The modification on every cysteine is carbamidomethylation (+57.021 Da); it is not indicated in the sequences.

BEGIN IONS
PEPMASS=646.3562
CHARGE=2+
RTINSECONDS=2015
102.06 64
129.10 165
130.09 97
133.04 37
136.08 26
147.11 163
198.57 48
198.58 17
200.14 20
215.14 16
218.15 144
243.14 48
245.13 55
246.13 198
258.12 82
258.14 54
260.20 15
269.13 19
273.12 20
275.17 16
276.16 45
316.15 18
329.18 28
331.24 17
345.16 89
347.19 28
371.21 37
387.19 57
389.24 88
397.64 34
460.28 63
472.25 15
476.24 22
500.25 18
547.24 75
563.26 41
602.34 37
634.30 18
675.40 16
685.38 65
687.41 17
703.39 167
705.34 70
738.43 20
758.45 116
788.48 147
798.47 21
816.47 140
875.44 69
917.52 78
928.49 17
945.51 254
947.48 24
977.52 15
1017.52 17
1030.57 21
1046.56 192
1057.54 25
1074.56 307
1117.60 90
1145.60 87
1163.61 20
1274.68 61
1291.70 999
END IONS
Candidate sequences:
* RFINATIEEAK (99%)
Formula: C57H94N16O18; Monoisotopic mass: 1290.6932 Da; Precursor mass error: +3.6 ppm; Share of listed intensity explained: 68%; Backbone bonds with an ion: 7 of 10
Labelled peaks: {"y1": 147.11, "y2": 218.15, "y3": 347.19, "y4": 476.24, "y8": 875.44, "b5": 602.34, "b6": 703.39, "b7": 816.47, "b8": 945.51, "b9": 1074.56, "b10": 1145.60, "y1-H2O": 129.10, "y1-NH3": 130.09, "y2-H2O": 200.14, "y3-H2O": 329.18, "b6-H2O": 685.38, "b7-H2O": 798.47, "b8-NH3": 928.49, "b9-NH3": 1057.54, "a6": 675.40, "a7": 788.48, "a8": 917.52, "a9": 1046.56, "a10": 1117.60, "precursor": 1291.70, "imm(E)": 102.06}

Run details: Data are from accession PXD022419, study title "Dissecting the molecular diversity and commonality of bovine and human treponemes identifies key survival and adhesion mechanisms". The sample: organism: Treponema phagedenis; material: cell pellet. The digestion used trypsin. Spectra from Q Exactive.